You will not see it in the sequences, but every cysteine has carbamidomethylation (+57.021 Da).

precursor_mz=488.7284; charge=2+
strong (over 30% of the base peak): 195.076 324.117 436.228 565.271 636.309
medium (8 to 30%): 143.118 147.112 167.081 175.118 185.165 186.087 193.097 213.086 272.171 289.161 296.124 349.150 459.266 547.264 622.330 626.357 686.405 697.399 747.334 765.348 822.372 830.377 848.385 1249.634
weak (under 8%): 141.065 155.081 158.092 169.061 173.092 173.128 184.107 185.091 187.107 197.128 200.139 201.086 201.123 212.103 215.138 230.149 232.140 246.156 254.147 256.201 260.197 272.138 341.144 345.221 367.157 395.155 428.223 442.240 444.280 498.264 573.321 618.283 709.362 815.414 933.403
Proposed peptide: [Delta:H(2)C(2)]-QGEAEFNR (prob. 0.80)
Precursor neutral mass: 975.442 Da
What each peak is: b1 = 155.081 | y1-NH3 = 158.092 | int(EA-CO) = 173.092 | y1 = 175.118 | a2 = 184.107 | b2-NH3 = 195.076 | int(EA) = 201.086 | b2 = 212.103 | y2-NH3 = 272.138 | y2 = 289.161 | b3-NH3 = 324.117 | b3 = 341.144 | b4-NH3 = 395.155 | y3 = 436.228 | y4-H2O = 547.264 | y4 = 565.271 | y5 = 636.309 | y6-H2O = 747.334 | y6 = 765.348 | y7 = 822.372

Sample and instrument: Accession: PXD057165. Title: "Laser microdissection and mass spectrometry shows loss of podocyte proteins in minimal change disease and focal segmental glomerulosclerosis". Material from Homo sapiens was analysed. Recorded for this sample: material: kidney glomeruli (laser-microdissected, FFPE biopsy); clinical group: membranous nephropathy. The digestion used trypsin. The instrument used was Q Exactive.